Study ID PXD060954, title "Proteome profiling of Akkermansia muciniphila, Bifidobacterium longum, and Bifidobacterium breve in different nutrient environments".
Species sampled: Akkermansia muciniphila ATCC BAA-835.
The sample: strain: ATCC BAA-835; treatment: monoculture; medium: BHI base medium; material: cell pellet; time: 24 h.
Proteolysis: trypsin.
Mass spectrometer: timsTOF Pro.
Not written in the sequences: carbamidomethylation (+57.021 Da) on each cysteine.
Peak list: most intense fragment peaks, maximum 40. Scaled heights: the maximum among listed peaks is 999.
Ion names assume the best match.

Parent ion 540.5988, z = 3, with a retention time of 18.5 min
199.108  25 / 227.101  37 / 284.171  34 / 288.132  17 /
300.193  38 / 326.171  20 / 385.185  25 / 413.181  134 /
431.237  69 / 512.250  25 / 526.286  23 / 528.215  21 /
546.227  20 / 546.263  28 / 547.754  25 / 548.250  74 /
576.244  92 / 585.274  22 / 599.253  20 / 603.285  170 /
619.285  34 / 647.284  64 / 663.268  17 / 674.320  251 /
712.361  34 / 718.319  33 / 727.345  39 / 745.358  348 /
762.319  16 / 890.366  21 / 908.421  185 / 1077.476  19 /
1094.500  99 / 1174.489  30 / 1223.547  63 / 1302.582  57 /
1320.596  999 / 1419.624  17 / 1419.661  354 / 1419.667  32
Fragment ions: y(2) (284.171), y(3) (431.237), y(4) (546.263), y(5) (603.285), y(6) (674.320), y(7) (745.358), y(8) (908.421), y(9) (1094.500), y(9)²⁺ (547.754), y(10) (1223.547), y(11) (1320.596), y(12) (1419.667), b(3) (300.193), b(5) (526.286), b(6) (712.361), y(5)-H2O (585.274), y(7)-H2O (727.345), y(9)-NH3 (1077.476), y(11)-H2O (1302.582), PE-CO internal (199.108), PE internal (227.101), VPE internal (326.171), PEW internal (413.181), VPEW internal (512.250), PEWY internal (576.244), PEWYA internal (647.284), PEWYAA internal (718.319)
Possible identities: {"SIVPEWYAAGDFHK": "confident"}
Mods: none
Formula: C77H106N18O21
Precursor mass error: -2.1 ppm
Share of listed intensity explained: 82%
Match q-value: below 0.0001
Protein: Flavin reductase like domain-containing protein (Amuc_0597, B2UPF7)
Protein positions: 142-155
Organism: Akkermansia muciniphila
Precursor neutral mass: 1618.775 Da